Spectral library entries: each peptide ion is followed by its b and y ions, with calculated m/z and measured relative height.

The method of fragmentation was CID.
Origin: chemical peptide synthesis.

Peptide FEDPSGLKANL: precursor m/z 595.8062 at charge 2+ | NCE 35
246.145 2 y2
277.118 32 b2
317.182 2 y3
392.145 55 b3
400.237 7 y8^2
437.719 2 b8^2
445.277 25 y4
457.751 13 y9^2
473.237 9 b9^2
489.198 3 b4
522.272 10 y10^2
530.259 100 b10^2
558.361 10 y5
576.230 4 b5
615.382 11 y6
633.251 2 b6
702.414 6 y7
746.336 22 b7
799.467 70 y8
874.430 7 b8
914.494 40 y9
945.468 14 b9
1043.537 4 y10
1059.510 5 b10

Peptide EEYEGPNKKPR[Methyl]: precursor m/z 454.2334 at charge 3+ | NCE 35
189.135 1 y1
207.645 1 y3^2
259.092 3 b2
271.692 24 y4^2
286.187 9 y2
328.714 2 y5^2
377.240 10 y6^2
405.751 100 y7^2
414.282 3 y3
422.156 4 b3
470.272 29 y8^2
538.256 5 b9^2
542.377 14 y4
551.804 25 y9^2
586.783 1 b10^2
608.220 4 b5
616.325 22 y10^2
819.316 3 b7

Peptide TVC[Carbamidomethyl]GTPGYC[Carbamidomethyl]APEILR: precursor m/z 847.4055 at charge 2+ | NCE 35
361.154 2 b3
401.287 1 y3
519.223 6 b5
588.298 10 y10^2
627.382 13 y5
638.821 2 y11^2
698.420 7 y6
747.347 32 y13^2
836.361 2 b8
858.450 12 y7
996.391 3 b9
1021.514 3 y8
1067.428 5 b10
1078.535 5 y9
1175.588 100 y10
1276.635 3 y11
1333.657 8 y12
1406.608 2 b13
1493.688 2 y13
1519.692 2 b14

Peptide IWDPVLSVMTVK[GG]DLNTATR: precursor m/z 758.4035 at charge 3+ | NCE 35
276.167 2 y2
300.171 17 b2
347.204 1 y3
415.198 18 b3
448.251 4 y4
512.250 2 b4
516.775 2 y8^2
562.294 6 y5
566.309 3 y9^2
611.319 4 b5
616.833 4 y10^2
675.378 5 y6
682.354 5 y11^2
724.403 7 b6
731.888 10 y12^2
742.403 4 b12^2
775.404 7 y13^2
790.405 6 y7
799.916 1 b13^2
811.435 2 b7
831.946 5 y14^2
856.458 1 b14^2
881.480 4 y15^2
910.503 2 b8
913.479 2 b15^2
930.006 59 y16^2
964.003 1 b16^2
987.520 100 y17^2
999.522 8 b17^2
1032.543 6 y8
1041.544 2 b9
1050.046 2 b18^2
1080.560 9 y18^2
1131.612 2 y9
1232.659 2 y10
1363.700 1 y11

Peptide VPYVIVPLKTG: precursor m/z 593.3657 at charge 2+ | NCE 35
177.087 2 y2
197.128 5 b2
305.182 8 y3
360.192 44 b3
418.266 2 y4
459.260 32 b4
495.305 5 y9^2
505.326 6 b9^2
515.319 100 y5
543.832 99 y10^2
555.850 28 b10^2
572.344 58 b5
614.387 61 y6
671.413 70 b6
727.471 74 y7
768.465 3 b7
826.540 32 y8
881.549 47 b8
989.603 34 y9
1009.644 25 b9
1086.656 4 y10

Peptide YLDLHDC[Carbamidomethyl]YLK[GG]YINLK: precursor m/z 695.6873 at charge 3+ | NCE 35
260.197 6 y2
277.155 11 b2
374.240 19 y3
392.182 13 b3
446.766 20 y6^2
459.195 2 b7^2
487.324 28 y4
503.308 20 y7^2
505.266 4 b4
540.726 4 b8^2
584.840 11 y8^2
597.268 7 b9^2
642.325 9 b5
650.387 100 y5
664.855 16 y9^2
718.337 23 b10^2
722.369 8 y10^2
757.352 16 b6
790.898 22 y11^2
799.869 17 b11^2
847.440 18 y12^2
856.411 12 b12^2
892.525 51 y6
904.954 2 y13^2
913.433 12 b13^2
917.382 17 b7
961.496 31 y14^2
969.975 8 b14^2
1005.609 11 y7
1080.446 29 b8
1168.672 2 y8
1193.530 29 b9
1328.703 1 y9
1435.667 3 b10
1443.730 2 y10

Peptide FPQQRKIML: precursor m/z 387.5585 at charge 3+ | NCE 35
132.102 7 y1
245.128 3 b2
263.142 1 y2
329.177 1 b5^2
330.715 6 y5^2
373.187 9 b3
376.226 8 y3
449.767 5 b7^2
458.773 21 y7^2
501.246 2 b4
507.300 100 y8^2
515.287 27 b8^2

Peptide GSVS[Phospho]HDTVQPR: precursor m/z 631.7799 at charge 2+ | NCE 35
244.129 2 b3
272.172 54 y2
274.597 1 b5^2
300.677 5 y5^2
332.110 4 b6^2
358.190 1 y6^2
382.634 9 b7^2
400.230 70 y3
411.128 7 b4
426.720 13 y7^2
432.168 4 b8^2
496.198 3 b9^2
499.299 22 y4
510.219 59 y8^2
548.186 11 b5
559.753 13 y9^2
600.346 100 y5
663.213 22 b6
715.373 39 y6
764.261 12 b7
852.432 17 y7
863.329 27 b8
991.388 33 b9
1019.431 5 y8
1088.441 8 b10

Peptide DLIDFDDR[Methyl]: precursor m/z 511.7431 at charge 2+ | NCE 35
189.135 2 y1
229.118 42 b2
304.162 4 y2
342.202 35 b3
397.688 20 y6^2
419.188 10 y3
454.230 1 y7^2
457.229 12 b4
566.257 17 y4
604.298 6 b5
681.284 100 y5
719.325 2 b6
794.368 61 y6
834.352 2 b7

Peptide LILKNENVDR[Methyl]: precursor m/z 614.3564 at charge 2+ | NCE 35
189.135 9 y1
227.175 13 b2
304.162 2 y2
340.259 7 b3
356.224 1 b6^2
403.230 2 y3
444.730 28 y7^2
468.354 4 b4
501.272 100 y8^2
517.273 11 y4
520.293 1 b9^2
557.814 15 y9^2
582.397 8 b5
646.315 12 y5
711.440 4 b6
760.358 93 y6
825.483 1 b7
888.453 25 y7
924.551 2 b8
1001.537 26 y8
1039.578 17 b9